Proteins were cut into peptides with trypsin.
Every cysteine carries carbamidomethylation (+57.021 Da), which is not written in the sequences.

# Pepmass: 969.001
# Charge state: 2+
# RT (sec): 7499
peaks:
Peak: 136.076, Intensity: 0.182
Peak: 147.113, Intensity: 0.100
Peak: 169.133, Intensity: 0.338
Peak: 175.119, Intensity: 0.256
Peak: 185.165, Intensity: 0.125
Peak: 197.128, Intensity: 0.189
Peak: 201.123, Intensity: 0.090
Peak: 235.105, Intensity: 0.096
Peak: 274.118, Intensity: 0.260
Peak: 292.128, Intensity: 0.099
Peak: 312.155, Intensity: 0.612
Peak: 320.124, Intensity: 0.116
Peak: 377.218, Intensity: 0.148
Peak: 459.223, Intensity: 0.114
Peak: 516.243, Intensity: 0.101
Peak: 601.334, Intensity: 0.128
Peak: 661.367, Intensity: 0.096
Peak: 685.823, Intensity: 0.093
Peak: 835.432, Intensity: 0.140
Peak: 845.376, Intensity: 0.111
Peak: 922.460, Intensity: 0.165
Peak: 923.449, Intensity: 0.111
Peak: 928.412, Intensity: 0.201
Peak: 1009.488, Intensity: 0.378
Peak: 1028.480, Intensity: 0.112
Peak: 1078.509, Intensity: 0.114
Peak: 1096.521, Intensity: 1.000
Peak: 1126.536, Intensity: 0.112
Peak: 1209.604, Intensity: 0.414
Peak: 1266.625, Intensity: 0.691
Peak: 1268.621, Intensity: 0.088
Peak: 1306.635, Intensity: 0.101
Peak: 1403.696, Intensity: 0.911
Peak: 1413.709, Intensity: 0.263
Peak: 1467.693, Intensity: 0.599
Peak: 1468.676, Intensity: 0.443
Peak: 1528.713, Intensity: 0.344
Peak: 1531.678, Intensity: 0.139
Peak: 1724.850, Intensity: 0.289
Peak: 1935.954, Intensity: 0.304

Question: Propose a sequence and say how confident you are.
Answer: IVPVDFGLSSSSSGLTSQR
Chance of being right: 0.99

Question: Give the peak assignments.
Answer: 169.133 = internal-VP-CO, 175.119 = y1, 185.165 = a2, 197.128 = internal-VP, 201.123 = internal-LS, 312.155 = internal-PVD, 320.124 = internal-DFG, 459.223 = internal-PVDF, 516.243 = internal-PVDFG, 661.367 = y6, 835.432 = y8, 922.460 = y9, 1009.488 = y10, 1078.509 = y11-H2O, 1096.521 = y11, 1209.604 = y12, 1266.625 = y13, 1413.709 = y14, 1528.713 = y15, 1724.850 = y17

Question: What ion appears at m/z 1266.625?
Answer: m/z: 1266.625 | Ion: y13 | Description: the last 13 residues (GLSSSSSGLTSQR), charge 1+

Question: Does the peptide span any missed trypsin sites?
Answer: Missed sites: 0.

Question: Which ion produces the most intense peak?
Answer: The ion at m/z 1096.521 is y11, corresponding to the last 11 residues (SSSSSGLTSQR), charge 1+.